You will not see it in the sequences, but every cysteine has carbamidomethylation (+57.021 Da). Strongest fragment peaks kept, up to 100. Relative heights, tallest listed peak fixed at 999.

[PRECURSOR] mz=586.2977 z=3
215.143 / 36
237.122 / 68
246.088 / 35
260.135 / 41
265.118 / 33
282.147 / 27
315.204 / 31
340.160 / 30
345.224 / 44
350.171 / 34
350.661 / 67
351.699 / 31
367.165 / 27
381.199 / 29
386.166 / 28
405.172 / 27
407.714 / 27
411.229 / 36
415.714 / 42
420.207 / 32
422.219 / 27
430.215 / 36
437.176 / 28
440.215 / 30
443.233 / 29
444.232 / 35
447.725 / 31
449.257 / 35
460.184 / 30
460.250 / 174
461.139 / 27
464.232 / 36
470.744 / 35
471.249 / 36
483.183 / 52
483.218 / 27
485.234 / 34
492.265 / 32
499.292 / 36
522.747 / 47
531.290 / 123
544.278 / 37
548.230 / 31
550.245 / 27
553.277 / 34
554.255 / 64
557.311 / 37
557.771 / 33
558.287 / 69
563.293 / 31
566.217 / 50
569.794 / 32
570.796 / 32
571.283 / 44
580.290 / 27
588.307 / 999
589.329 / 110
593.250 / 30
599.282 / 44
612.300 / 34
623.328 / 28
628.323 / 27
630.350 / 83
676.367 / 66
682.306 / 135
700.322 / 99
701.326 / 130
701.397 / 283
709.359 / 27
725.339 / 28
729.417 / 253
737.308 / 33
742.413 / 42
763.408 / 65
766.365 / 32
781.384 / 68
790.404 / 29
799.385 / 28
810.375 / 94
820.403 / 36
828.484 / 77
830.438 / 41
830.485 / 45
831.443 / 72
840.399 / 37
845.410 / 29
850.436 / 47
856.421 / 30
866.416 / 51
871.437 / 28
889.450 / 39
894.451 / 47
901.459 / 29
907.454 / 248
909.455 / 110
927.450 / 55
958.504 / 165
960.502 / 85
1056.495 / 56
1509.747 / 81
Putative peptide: VEQQNTVGAELGADAVR (secure)
Formula: C72H121N23O28; Mass error: -2.2 ppm; Bond coverage: 12 of 16; Source protein: Protein translocase subunit SecD (secD, A0A0H3C9Q4); Protein's organism: Caulobacter vibrioides; Neutral mass: 1755.871 Da; Residues the ladder does not order: E2-Q4, A15-R17
Annotated peaks: 345.224 y3 +AVR | 460.250 y4 +D | 531.290 y5 +A | 588.307 y6 +G | 701.397 y7 +L | 830.438 y8 +E | 415.714 y8(2+) | 901.459 y9 +A | 958.504 y10 +G | 553.277 y16(3+) | 485.234 b4 | 599.282 b5 +N | 700.322 b6 +T | 799.385 b7 +V | 856.421 b8 +G | 927.450 b9 +A | 1056.495 b10 +E | 443.233 y4-17 | 571.283 y6-17 | 470.744 y10-18(2+) | 570.796 y12-18(2+) | 628.323 y13-17(2+) | 820.403 y16-18(2+) | 682.306 b6-18 | 781.384 b7-18 | 909.455 b9-18 | 580.290 precursor-18(3+) | 386.166 int EQQ | 471.249 y10-18(2+) iso1

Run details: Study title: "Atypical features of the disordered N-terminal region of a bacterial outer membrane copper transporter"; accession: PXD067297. The material is from Caulobacter vibrioides NA1000. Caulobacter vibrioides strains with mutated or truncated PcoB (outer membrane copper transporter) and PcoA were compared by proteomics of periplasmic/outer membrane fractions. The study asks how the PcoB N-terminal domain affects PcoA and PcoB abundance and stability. The sample: strain: NA1000; medium: PYE. Protease: trypsin. Measured on timsTOF Pro.